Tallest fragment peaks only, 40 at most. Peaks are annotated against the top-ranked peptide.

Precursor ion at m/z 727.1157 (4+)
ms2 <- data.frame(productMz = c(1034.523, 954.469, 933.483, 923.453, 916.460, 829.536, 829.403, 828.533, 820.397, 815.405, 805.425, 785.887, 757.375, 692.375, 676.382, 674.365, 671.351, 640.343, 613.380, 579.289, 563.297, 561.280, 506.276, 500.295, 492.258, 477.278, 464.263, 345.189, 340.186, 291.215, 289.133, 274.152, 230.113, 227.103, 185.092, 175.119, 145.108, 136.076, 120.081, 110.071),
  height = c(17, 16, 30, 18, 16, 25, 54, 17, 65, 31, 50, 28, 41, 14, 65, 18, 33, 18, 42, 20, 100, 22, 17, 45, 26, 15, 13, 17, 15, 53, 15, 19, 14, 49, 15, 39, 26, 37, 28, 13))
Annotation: 175.12 y1 | 506.28 y4 | 563.30 y5 | 676.38 y6 | 805.43 y7 | 933.48 y8 | 1034.52 y9 | 274.15 b1 | 345.19 b2 | 492.26 b3 | 579.29 b4 | 692.38 b5 | 954.47 b7 | 671.35 b9^2 | 757.38 b11^2 | 785.89 b12^2 | 829.40 b13^2 | 289.13 y2-NH3 | 916.46 y8-NH3 | 561.28 b4-H2O | 674.37 b5-H2O | 820.40 b13-H2O^2 | 464.26 a3 | 230.11 internal-TQ | 120.08 immonium F | 145.11 intact tag
Proposed peptide: (+144.10)-EAFSLFDK(+144.10)DGDGSITTQELGTVMR
Match confidence: 99%
Modifications: an iTRAQ 4-plex tag on the N-terminus and an iTRAQ 4-plex tag on K8
Elemental formula: C120[13C]6H201N31[15N]2O43S
Bond coverage: 17 of 23
Source protein: Calmodulin-like protein 3 (Calml3, Q9D6P8)
Position in protein: 15-38
Taxon: Mus musculus
Neutral mass: 2904.434 Da

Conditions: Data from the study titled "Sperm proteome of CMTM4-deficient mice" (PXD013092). The specimen is from Mus musculus. Sample details: material: sperm; itraq mix: Cmtm4 knockout and wild type. Digested with trypsin. Analysis was carried out on Q Exactive.